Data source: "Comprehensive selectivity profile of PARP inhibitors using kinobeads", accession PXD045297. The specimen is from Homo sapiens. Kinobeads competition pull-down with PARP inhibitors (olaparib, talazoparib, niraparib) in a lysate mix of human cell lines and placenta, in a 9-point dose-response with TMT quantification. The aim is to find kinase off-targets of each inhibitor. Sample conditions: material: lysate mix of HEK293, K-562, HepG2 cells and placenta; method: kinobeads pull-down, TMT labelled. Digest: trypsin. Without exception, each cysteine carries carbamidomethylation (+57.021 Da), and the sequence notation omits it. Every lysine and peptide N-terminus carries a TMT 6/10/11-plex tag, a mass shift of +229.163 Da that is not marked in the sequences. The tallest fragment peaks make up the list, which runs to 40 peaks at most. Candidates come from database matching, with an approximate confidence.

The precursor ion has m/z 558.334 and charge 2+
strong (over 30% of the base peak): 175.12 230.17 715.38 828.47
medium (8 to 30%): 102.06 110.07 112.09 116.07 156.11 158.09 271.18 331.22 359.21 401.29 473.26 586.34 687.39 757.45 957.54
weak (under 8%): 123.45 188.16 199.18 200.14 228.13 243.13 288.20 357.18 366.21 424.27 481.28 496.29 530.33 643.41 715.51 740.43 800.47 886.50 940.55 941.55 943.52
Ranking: {"ENLEIIR": 0.99}
Mods: only the fixed ones
Bonds covered: 6 of 6
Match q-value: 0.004
Protein match: Epidermal growth factor receptor (EGFR, P00533)
Protein's organism: Homo sapiens
Order not fixed by the main ion series: none
Labelled peaks:
* 102.06 = Imm-E
* 112.09 = Imm-R-NH3
* 158.09 = y1-NH3
* 175.12 = y1
* 200.14 = int(NL-CO)
* 228.13 = int(NL)
* 230.17 = cleaved tag
* 243.13 = int(LE)
* 271.18 = y2-NH3
* 288.20 = y2
* 331.22 = a1
* 357.18 = int(NLE)
* 359.21 = b1
* 401.29 = y3
* 473.26 = b2
* 530.33 = y4
* 586.34 = b3
* 643.41 = y5
* 687.39 = a4
* 715.38 = b4
* 740.43 = y6-NH3
* 757.45 = y6
* 800.47 = a5
* 828.47 = b5
* 941.55 = b6